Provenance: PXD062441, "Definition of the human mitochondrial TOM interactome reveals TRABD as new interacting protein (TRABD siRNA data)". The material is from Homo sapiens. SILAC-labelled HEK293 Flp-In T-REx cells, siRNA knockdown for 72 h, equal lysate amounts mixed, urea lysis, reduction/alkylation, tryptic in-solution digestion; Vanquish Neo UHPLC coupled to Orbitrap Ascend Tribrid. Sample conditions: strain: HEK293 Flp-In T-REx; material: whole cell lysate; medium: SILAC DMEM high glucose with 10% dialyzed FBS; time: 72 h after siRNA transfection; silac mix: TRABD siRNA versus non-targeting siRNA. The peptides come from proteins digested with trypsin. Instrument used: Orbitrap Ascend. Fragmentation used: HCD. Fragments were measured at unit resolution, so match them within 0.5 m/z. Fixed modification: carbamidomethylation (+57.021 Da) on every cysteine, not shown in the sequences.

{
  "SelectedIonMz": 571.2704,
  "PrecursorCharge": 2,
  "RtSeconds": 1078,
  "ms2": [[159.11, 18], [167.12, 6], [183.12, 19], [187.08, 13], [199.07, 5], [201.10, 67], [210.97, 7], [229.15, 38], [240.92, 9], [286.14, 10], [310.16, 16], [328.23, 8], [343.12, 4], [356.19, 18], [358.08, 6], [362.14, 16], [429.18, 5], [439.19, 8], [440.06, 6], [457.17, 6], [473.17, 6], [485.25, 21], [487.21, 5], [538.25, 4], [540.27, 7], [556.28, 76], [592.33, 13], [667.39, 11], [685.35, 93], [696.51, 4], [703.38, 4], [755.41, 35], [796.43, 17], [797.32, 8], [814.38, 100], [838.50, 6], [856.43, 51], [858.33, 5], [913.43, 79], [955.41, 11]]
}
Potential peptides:
- EVVEEAENGR[Label:13C(6)15N(4)] (confidence 0.99)
Modifications: a heavy SILAC label on R10 | Calculated mass: 1140.5286 Da | Error: -2.1 ppm | Intensity explained: 69% | Bonds covered: 6 of 9 | Protein match: Prothymosin alpha (PTMA, P06454) | Taxon: Homo sapiens | Precursor neutral mass: 1140.526 Da
Ions assigned: 356.19 -> y3 +NGR[Label:13C(6)15N(4)], 485.25 -> y4 +E, 556.28 -> y5 +A, 685.35 -> y6 +E, 343.12 -> y6^2, 814.38 -> y7 +E, 913.43 -> y8 +V, 229.15 -> b2 +EV, 328.23 -> b3 +V, 167.12 -> y1-18, 538.25 -> y5-18, 667.39 -> y6-18, 796.43 -> y7-18, 210.97 -> b2-18, 310.16 -> b3-18, 439.19 -> b4-18, 201.10 -> a2, 429.18 -> a4